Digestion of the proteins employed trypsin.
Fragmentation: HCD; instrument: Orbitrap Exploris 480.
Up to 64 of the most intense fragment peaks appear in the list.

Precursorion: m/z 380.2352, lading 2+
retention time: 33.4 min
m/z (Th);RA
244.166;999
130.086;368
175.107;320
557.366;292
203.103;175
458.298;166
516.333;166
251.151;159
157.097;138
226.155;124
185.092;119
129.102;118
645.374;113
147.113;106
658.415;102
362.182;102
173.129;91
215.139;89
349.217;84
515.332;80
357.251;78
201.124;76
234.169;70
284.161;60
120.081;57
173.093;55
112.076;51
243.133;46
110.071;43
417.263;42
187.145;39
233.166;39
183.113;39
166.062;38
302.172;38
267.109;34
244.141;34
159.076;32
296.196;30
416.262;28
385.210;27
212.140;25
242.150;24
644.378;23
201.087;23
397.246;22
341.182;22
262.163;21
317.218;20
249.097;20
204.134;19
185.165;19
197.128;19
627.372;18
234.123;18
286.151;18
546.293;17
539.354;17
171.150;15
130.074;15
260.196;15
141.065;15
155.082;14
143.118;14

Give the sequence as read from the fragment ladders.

Charge 2+ and m/z 380.2352 put the neutral mass of the precursor at 758.456 Da.

y series from the C-terminal end, starting value H2O + H+ (19.018):
y1 147.113: +128.095 = K
y2 244.166: +97.053 = P
y3 357.251: +113.085 = L/I
y4 458.298: +101.047 = T
y5 557.366: +99.068 = V
y6 658.415: +101.049 = T
Delta mass, final y ion to intact peptide (MH+): 101.05 = T

Starting from a proton (1.007), the b series reads from the N-terminus:
b2 203.103: +202.096 = perhaps A + M, or T + T (order unknown)
b3 302.172: +99.069 = V

We match the spectrum to TTVTIPK, calculated mass 758.454 Da. The masses do not tell L from I, so that choice is not read from the ladders.

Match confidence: secure
What each peak is:
mz,ion
244.166,y2
130.086,y1-NH3
175.107,a2
557.366,y5
203.103,b2
458.298,y4
226.155,y2-H2O
185.092,b2-H2O
129.102,y1-H2O
147.113,y1
658.415,y6
173.129,int(TV-CO)
215.139,int(TI)
357.251,y3
201.124,int(TV)
284.161,b3-H2O
187.145,int(TI-CO)
183.113,int(TV-H2O)
302.172,b3
385.210,b4-H2O
197.128,int(TI-H2O)
539.354,y5-H2O